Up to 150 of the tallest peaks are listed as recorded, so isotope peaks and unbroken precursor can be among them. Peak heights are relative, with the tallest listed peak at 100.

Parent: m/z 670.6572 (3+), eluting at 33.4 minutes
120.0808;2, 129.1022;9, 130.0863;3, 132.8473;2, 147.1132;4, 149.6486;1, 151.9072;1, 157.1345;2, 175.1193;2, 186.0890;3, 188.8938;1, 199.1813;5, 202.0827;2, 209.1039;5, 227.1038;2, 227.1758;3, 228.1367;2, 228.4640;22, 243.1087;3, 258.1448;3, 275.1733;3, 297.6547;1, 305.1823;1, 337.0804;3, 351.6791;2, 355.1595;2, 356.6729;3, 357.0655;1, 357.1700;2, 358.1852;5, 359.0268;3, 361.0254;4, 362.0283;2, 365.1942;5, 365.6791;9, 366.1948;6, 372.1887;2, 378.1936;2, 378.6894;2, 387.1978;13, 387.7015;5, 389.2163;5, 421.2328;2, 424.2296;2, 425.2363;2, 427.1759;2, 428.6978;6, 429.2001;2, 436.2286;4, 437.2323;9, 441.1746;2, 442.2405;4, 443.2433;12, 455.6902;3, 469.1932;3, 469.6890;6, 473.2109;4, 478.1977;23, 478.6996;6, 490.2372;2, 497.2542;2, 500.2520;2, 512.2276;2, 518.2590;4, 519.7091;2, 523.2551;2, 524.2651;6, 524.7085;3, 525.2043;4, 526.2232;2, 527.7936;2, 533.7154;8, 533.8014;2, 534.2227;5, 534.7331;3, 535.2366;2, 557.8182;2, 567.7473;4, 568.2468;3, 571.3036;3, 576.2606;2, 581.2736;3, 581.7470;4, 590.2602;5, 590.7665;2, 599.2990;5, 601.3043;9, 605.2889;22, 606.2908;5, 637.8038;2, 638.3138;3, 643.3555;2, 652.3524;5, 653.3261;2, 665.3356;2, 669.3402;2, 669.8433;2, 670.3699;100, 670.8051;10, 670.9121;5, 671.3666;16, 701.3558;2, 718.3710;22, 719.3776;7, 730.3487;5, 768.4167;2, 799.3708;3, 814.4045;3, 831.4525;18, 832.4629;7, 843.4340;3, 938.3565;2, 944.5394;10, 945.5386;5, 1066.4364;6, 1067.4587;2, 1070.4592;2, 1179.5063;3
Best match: SNRDKEC(+47.98)GQLLISENQK - good
Formula: C79H136N26O33S | Calculated mass: 2008.9484 Da | Error: +0.7 ppm | Intensity explained: 38% | Backbone bonds with an ion: 15 of 16 | Observed mass: 2008.950 Da
Labelled peaks: y1 = 147.1132; y2 = 275.1733; y3 = 389.2163; y4 = 518.2590; y5 = 605.2889; y6 = 718.3710; y7 = 831.4525; y8 = 944.5394; b2 = 202.0827; b3 = 358.1852; b4 = 473.2109; b5 = 601.3043; b6 = 730.3487; b6 2+ = 365.6791; b7 2+ = 441.1746; b8 = 938.3565; b8 2+ = 469.6890; b9 = 1066.4364; b9 2+ = 533.7154; b10 = 1179.5063; b10 2+ = 590.2602; y1-H2O = 129.1022; y1-NH3 = 130.0863; y2-NH3 = 258.1448; y3-NH3 = 372.1887; y4-H2O = 500.2520; y6-NH3 = 701.3558; y9-H2O 2+ = 527.7936; b6-H2O 2+ = 356.6729; b6-NH3 2+ = 357.1700; b9-H2O 2+ = 524.7085; b9-NH3 2+ = 525.2043; b10-NH3 2+ = 581.7470; b11-H2O 2+ = 637.8038; int. GQ = 186.0890; int. LL-CO = 199.1813; int. LL = 227.1758; int. NQ = 243.1087; int. C(+47.98)GQ = 337.0804; b10 2+ iso1 = 590.7665; y5 iso1 = 606.2908; y6 iso1 = 719.3776; y7 iso1 = 832.4629; y8 iso1 = 945.5386

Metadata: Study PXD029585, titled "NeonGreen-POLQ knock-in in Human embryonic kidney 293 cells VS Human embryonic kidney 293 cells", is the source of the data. The sample was prepared from Homo sapiens. Conditions of this sample: strain: HEK-293T; material: nuclear extract; extract: mNeonGreen-Trap immunoprecipitation. Proteins were digested with trypsin. Instrument and fragmentation method: Orbitrap Exploris 480, HCD.